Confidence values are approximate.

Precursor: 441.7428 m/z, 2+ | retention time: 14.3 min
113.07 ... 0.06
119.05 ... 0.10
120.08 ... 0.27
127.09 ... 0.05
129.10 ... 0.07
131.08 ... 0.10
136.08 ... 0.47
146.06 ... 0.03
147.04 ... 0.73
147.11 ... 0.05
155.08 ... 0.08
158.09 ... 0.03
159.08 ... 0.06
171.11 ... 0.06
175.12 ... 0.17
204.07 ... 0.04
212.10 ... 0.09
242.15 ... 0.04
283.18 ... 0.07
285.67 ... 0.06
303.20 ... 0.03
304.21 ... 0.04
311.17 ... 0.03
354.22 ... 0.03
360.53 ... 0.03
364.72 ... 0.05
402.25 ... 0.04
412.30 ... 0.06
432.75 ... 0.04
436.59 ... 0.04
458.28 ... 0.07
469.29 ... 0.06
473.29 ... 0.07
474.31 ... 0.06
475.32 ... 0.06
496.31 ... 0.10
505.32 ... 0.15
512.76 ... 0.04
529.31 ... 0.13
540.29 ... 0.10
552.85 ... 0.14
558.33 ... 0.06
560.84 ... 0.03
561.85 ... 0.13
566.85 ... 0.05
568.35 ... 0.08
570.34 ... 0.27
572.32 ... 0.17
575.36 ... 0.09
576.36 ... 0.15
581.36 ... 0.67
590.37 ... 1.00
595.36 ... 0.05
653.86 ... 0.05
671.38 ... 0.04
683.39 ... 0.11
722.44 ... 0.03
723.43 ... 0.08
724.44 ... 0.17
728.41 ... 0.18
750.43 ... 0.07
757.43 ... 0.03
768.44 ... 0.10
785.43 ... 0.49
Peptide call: PGGVNSPVR, 90%
Modifications: none
Chemical formula: C37H63N13O12
Precursor error: -1.0 ppm
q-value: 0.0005
Taxon: Acididesulfobacillus acetoxydans
Measured neutral mass: 881.471 Da
Order not shown by the fragments: S6-V8
Explained peaks: a2 = 127.09, b2 = 155.08, y1-NH3 = 158.09, y1 = 175.12, b3 = 212.10, a4 = 283.18, b4 = 311.17, y3-NH3 = 354.22, y4 = 458.28, y5 = 572.32, y6 = 671.38, y7 = 728.41, y8 = 785.43

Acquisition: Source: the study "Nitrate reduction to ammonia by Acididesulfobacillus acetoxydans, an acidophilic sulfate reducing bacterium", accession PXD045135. The sample under study is from Acididesulfobacillus acetoxydans. Experimental condition: strain: DSM 29876; material: cells; medium: anoxic basal medium with glycerol and yeast extract; time: mid-exponential phase; treatment: sulfate as electron acceptor (20 mM sulfate). Proteolysis: trypsin. Peptides were fragmented with HCD and the spectra were recorded on Orbitrap Exploris 480.